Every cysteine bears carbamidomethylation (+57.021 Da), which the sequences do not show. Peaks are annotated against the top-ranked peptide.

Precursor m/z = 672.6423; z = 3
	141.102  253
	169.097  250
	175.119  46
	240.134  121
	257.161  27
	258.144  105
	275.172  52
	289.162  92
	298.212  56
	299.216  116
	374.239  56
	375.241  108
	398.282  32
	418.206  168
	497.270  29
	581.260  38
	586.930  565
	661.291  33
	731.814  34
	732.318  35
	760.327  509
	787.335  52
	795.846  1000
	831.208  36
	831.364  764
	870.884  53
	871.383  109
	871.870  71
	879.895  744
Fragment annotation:
175.119 → y1
289.162 → y2
418.206 → y3
661.291 → y5
731.814 → y12++
760.327 → y13++
795.846 → y14++
831.364 → y15++
879.895 → y16++
586.930 → y16+++
258.144 → b3
497.270 → b6
787.335 → y14-NH3++
870.884 → y16-H2O++
871.383 → y16-NH3++
240.134 → b3-H2O
141.102 → int. PA-CO
169.097 → int. PA
732.318 → y12++ M+1
First choice: SGLPAAGSSNNQRDQDENR [99%]
Chemical formula: C77H126N30O34 | Calculated monoisotopic mass: 2014.9053 Da | Explained intensity: 89% | Bond coverage: 9 of 18 | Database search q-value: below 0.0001 | Protein match: Anaerobically-induced outer membrane porin OprE (oprE, G3XDA5) | Observed mass: 2014.905 Da

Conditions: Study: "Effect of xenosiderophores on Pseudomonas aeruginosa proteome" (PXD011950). Species sampled: Pseudomonas aeruginosa PAO1. Recorded for this sample: strain: PAO1; material: cell lysate; medium: iron-starvation medium. The digestion used trypsin. Acquired on Q Exactive.